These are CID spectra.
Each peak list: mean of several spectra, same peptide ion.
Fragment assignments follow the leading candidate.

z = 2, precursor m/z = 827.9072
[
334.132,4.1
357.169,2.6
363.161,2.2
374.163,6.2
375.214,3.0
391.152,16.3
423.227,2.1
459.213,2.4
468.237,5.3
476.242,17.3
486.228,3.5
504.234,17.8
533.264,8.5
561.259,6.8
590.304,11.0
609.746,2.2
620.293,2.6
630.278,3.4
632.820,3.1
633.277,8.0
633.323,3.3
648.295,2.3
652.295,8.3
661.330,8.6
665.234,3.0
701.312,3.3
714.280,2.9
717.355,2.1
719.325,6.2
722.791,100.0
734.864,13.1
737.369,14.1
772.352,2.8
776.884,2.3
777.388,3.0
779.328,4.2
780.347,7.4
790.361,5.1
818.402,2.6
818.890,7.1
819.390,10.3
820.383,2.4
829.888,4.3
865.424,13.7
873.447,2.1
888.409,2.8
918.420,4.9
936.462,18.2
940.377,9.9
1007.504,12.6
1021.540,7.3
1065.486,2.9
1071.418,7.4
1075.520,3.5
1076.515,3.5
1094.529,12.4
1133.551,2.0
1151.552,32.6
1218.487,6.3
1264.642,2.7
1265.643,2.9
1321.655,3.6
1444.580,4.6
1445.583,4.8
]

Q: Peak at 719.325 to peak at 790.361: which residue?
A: Difference 71.036, in line with alanine (A) (residue mass 71.037).

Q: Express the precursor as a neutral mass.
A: Take the m/z, subtract 1.00728, multiply what remains by 2, and you get 1653.800 Da.

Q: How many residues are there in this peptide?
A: Residue count: 17.

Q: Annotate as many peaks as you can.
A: 334.132: b3 | 363.161: a4 | 375.214: y3 | 391.152: b4 | 476.242: a5 | 486.228: b5-H2O | 504.234: b5 | 533.264: a6 | 561.259: b6 | 590.304: y6 | 620.293: a7 | 630.278: b7-H2O | 632.820: y13++ | 633.323: y13++ M+1 | 648.295: b7 | 661.330: y14++ | 701.312: b8-H2O | 719.325: b8 | 734.864: y15++ | 737.369: y7 | 772.352: b9-H2O | 790.361: b9 | 818.890: precursor-H2O++ | 819.390: precursor-NH3++ | 865.424: y8 | 918.420: b10 | 936.462: y9 | 1007.504: y10 | 1065.486: b11 | 1076.515: y11-H2O | 1094.529: y11 | 1133.551: y12-H2O | 1151.552: y12 | 1264.642: y13 | 1265.643: y13 M+1 | 1321.655: y14

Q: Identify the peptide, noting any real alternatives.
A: GEFGIGSAAQFGSADLK
Estimated probability: 99%
Alternatives: none

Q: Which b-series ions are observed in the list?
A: b3, b4, b5, b6, b7, b8, b9, b10 and b11.

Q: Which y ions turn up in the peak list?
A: y3, y6, y7, y8, y9, y10, y11, y12, y13, y14 and y15.